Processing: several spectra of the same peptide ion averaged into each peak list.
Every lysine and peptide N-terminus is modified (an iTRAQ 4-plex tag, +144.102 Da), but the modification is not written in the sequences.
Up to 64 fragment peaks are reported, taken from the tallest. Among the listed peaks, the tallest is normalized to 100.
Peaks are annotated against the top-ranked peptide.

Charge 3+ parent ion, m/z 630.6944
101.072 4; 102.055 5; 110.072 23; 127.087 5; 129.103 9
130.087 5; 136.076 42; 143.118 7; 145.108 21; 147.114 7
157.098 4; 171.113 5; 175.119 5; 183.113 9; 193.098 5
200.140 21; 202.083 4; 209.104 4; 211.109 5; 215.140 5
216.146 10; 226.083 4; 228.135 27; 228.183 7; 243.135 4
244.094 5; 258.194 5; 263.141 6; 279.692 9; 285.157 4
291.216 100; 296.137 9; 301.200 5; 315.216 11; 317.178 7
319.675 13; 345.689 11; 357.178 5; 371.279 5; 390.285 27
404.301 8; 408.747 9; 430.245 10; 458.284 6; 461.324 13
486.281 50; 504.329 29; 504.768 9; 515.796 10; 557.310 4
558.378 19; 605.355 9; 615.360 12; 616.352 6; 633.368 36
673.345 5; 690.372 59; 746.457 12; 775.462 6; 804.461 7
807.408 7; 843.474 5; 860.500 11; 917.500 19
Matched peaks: 291.216 y1, 390.285 y2, 504.329 y3, 746.457 y5, 860.500 y6, 216.146 b1, 315.216 b2, 486.281 b4, 690.372 b6, 917.500 b8, 615.360 y4-H2O, 843.474 y6-NH3, 673.345 b6-NH3, 458.284 a4, 129.103 internal VG-CO, 143.118 internal GL-CO, 157.098 internal VG, 171.113 internal GL, 200.140 internal LN-CO, 215.140 internal IE-CO, 226.083 internal EN-H2O, 228.135 internal LN, 243.135 internal IE, 244.094 internal EN, 285.157 internal GLN, 357.178 internal NIE, 102.055 imm(E), 145.108 tag ion
Peptide matches:
1) AVGNFGLNLNIENVK, firm, 99%
PTMs: only the fixed ones
Molecular formula: C79[13C]6H140N22[15N]2O24
Theoretical neutral mass: 1889.0614 Da
Backbone bonds with an ion: 10 of 14

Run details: This sample is of Plasmodium falciparum origin. Which fragmentation method? HCD.